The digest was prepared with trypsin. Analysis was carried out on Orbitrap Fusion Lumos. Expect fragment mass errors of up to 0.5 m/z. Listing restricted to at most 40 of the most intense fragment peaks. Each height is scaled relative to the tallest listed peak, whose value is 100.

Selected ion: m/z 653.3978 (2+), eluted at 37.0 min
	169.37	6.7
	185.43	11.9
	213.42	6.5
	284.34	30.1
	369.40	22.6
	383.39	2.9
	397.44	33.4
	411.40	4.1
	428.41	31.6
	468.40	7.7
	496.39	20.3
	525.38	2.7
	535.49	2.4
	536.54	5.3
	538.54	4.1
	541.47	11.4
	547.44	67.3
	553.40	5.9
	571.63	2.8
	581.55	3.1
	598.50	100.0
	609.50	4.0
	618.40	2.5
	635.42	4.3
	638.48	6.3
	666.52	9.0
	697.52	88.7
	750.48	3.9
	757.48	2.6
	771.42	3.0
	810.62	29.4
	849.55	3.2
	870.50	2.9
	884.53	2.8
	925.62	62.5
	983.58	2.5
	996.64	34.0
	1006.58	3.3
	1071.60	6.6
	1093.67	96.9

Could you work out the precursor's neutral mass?
The value is 1304.781 Da, the product of (m/z − 1.00728) and 2.

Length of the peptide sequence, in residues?
Number of residues: 13.

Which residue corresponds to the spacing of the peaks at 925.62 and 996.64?
gap=71.02; residue=alanine (A); residue mass=71.04

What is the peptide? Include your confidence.
LVPADIVGLPVGR (confidence 0.99)

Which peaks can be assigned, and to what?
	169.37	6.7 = unknown
	185.43	11.9 = a(2)
	213.42	6.5 = unknown
	284.34	30.1 = unknown
	369.40	22.6 = unknown
	383.39	2.9 = unknown
	397.44	33.4 = unknown
	411.40	4.1 = y(4)-NH3
	428.41	31.6 = y(4)
	468.40	7.7 = a(5)
	496.39	20.3 = b(5)
	525.38	2.7 = unknown
	535.49	2.4 = unknown
	536.54	5.3 = unknown
	538.54	4.1 = unknown
	541.47	11.4 = y(5)
	547.44	67.3 = y(11) 2+
	553.40	5.9 = unknown
	571.63	2.8 = unknown
	581.55	3.1 = unknown
	598.50	100.0 = y(6)
	609.50	4.0 = b(6)
	618.40	2.5 = unknown
	635.42	4.3 = unknown
	638.48	6.3 = unknown
	666.52	9.0 = unknown
	697.52	88.7 = y(7)
	750.48	3.9 = unknown
	757.48	2.6 = unknown
	771.42	3.0 = unknown
	810.62	29.4 = y(8)
	849.55	3.2 = unknown
	870.50	2.9 = unknown
	884.53	2.8 = unknown
	925.62	62.5 = y(9)
	983.58	2.5 = unknown
	996.64	34.0 = y(10)
	1006.58	3.3 = unknown
	1071.60	6.6 = unknown
	1093.67	96.9 = y(11)

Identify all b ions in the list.
b5 and b6.

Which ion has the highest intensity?
mz=598.50; ion=y(6); description=the last 6 residues (GLPVGR), charge 1+

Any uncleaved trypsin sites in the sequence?
No, none.

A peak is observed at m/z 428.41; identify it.
m/z 428.41: y(4), the last 4 residues (PVGR), charge 1+.